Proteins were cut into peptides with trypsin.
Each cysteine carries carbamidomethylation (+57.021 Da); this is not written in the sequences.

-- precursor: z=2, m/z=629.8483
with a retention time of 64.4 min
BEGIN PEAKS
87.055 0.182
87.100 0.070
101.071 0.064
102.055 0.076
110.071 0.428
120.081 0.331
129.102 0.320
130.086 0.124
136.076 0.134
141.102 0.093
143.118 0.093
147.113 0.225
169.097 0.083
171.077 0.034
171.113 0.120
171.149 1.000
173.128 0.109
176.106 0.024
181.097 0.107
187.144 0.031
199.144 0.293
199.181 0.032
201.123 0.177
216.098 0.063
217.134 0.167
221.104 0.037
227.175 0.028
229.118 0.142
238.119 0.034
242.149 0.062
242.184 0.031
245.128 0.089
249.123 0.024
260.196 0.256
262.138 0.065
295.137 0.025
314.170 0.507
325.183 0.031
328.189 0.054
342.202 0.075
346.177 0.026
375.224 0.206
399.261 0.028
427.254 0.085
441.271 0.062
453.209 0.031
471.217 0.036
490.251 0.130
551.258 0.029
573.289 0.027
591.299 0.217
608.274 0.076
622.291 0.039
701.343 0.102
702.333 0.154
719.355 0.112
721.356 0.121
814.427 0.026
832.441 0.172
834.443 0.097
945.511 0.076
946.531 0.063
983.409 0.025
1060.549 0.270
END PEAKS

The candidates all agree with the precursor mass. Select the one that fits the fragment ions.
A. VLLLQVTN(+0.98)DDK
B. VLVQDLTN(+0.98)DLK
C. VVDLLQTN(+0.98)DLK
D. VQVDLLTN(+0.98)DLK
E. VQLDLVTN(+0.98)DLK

C fits best.

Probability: 0.99
Peak assignments: 101.071 = Imm-Q; 129.102 = y1-H2O; 130.086 = y1-NH3; 147.113 = y1; 171.149 = a2; 199.144 = b2; 199.181 = internal-LL-CO; 201.123 = internal-DL-CO; 227.175 = internal-LL; 229.118 = internal-DL; 242.149 = internal-LQ; 242.184 = y2-H2O; 260.196 = y2; 314.170 = b3; 328.189 = internal-VDL; 342.202 = internal-DLL; 375.224 = y3; 399.261 = a4; 427.254 = b4; 441.271 = internal-VDLL; 490.251 = y4; 573.289 = y5-H2O; 591.299 = y5; 701.343 = y6-H2O; 702.333 = y6-NH3; 719.355 = y6; 814.427 = y7-H2O; 832.441 = y7; 1060.549 = y9